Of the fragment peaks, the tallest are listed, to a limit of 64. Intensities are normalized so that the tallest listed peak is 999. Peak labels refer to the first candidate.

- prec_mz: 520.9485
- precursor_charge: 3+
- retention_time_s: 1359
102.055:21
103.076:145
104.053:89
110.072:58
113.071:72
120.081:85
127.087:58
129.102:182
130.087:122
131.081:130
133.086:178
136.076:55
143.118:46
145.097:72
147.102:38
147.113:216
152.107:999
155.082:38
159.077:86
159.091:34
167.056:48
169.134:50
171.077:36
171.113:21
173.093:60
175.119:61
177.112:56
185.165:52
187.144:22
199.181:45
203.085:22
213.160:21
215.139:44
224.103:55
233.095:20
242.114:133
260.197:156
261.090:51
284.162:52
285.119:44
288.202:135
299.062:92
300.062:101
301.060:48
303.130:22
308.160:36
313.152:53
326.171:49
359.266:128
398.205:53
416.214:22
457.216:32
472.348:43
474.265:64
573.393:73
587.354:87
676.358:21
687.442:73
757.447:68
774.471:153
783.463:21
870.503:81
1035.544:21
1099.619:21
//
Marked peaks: y1 +K = 147.113; y2 +L = 260.197; y3 +V = 359.266; y4 +I = 472.348; y5 +T = 573.393; y6 +N = 687.442; y7 +S = 774.471; y9 +EK[Crotonyl] = 1099.619; b2 +AS = 159.077; y1-18 = 129.102; y1-17 = 130.087; y7-17 = 757.447; b3-18 = 242.114; b4-18 = 313.152; a2 = 131.081; SNT-18 internal = 285.119; SNT internal = 303.130; K[Crotonyl]SN internal = 398.205; SNTI internal = 416.214; imm(E) = 102.055; imm(M) = 104.053
Putative peptide: ASTAMEK[Crotonyl]SNTIVLK
Assignment confidence: confident
Could also be: none close
Modified residues: crotonylation on K7
Chemical formula: C67H117N17O23S
Monoisotopic mass: 1559.8229 Da
Bond coverage: 9 of 13
Protein's organism: Escherichia coli
Precursor neutral mass: 1559.824 Da
Order not fixed by the main ion series: A1-S2, T3-M5, E6-K7

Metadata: The biological material was derived from Escherichia coli. The study asks whether lysine crotonylation occurs in Escherichia coli and how the crotonyltransferase YjgM affects polymyxin resistance through crotonylation of PmrA. Crotonylated peptides were enriched from whole-cell protein digests and analysed by LC-MS/MS. Only one wild-type run is deposited here. Whole-cell protein digested with trypsin; crotonyl-lysine peptides enriched with anti-crotonyl resin; nanoLC on a 15 cm C18 column with a 40 min gradient; NSI Q Exactive Plus MS/MS. Sample conditions: material: whole-cell protein; genotype: wild type; extract: crotonyl-lysine peptide enrichment. The protein sample was treated with trypsin for digestion. The fragmentation method was HCD.